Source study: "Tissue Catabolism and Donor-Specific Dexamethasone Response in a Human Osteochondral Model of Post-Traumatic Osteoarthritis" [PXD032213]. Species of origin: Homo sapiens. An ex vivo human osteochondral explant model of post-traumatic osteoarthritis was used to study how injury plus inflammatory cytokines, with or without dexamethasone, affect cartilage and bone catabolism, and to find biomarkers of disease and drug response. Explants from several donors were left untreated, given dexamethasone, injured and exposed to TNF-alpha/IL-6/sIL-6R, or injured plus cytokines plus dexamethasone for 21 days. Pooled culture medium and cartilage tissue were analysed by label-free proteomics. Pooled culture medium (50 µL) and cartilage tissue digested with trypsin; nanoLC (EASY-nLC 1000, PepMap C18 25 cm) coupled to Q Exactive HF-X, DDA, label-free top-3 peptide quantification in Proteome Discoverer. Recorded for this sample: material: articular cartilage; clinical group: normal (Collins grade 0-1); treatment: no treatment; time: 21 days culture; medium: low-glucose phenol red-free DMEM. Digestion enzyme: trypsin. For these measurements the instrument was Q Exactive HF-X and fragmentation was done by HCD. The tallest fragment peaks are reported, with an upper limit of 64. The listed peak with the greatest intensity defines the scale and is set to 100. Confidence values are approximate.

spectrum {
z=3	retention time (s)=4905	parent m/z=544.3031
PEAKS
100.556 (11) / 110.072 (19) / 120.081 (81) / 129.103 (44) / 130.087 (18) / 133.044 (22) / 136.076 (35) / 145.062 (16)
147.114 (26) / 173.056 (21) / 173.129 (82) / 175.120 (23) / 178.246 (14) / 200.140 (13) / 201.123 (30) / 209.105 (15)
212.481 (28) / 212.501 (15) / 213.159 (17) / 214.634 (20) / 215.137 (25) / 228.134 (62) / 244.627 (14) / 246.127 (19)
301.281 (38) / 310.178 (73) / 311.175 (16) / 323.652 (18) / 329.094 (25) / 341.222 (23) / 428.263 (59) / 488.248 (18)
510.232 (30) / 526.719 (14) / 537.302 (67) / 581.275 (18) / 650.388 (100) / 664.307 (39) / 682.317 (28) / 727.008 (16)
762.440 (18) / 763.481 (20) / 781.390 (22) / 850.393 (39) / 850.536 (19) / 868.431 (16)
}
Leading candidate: DGSLHATVSIINIYK
ID confidence: 99%
PTMs: none; Chemical formula: C73H119N19O23; Precursor mass error: +9.1 ppm; Explained intensity: 59%; Stretches of unproven order: D1-G2, S3-H5, N12-I13
Identified fragments:
110.072,immonium H
129.103,y1-H2O
130.087,y1-NH3
136.076,immonium Y
145.062,a2
147.114,y1
173.056,b2
173.129,internal SL-CO
200.140,internal IN-CO
201.123,internal SL
209.105,internal HA
228.134,internal IN
310.178,y2
341.222,internal IIN
510.232,b5
537.302,y4
581.275,b6
650.388,y5
664.307,b7-H2O
682.317,b7
763.481,y6
781.390,b8
868.431,b9